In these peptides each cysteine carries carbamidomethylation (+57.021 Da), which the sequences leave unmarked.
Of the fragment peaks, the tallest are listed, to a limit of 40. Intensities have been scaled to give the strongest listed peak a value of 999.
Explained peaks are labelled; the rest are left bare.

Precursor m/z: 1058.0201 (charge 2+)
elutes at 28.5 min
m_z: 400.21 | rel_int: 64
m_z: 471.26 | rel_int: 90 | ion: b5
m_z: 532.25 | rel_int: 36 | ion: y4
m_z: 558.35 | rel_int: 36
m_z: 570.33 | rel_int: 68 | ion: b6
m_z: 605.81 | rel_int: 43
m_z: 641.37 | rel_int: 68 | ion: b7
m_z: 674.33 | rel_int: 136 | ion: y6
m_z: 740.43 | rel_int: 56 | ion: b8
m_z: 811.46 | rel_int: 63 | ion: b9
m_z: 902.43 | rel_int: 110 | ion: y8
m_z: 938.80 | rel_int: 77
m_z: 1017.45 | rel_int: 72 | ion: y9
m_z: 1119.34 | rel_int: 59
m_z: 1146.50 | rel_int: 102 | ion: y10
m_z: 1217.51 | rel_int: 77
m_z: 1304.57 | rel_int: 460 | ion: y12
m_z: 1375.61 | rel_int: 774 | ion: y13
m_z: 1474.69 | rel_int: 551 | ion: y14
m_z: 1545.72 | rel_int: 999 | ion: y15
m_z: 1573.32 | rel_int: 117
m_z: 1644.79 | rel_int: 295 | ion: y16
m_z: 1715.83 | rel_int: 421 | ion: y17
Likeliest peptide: DKGVAVAVASAEDIDAANNER
Confidence in the match: 99%
Mods: none
Formula: C86H143N27O35
Precursor mass error: +0.8 ppm
Intensity explained: 90%
Cleavages seen: 11 of 20
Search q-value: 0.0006
Precursor neutral mass: 2114.026 Da
Stretches of unproven order: D1-V4, S10-A11, I14-D15, N18-R21

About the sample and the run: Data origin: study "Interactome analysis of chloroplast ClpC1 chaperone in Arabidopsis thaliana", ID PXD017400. Species of origin: Arabidopsis thaliana. The sample: material: rosette leaf, StrepTactin affinity eluate. Peptides were produced with trypsin as the protease. Note that the instrument was Q Exactive.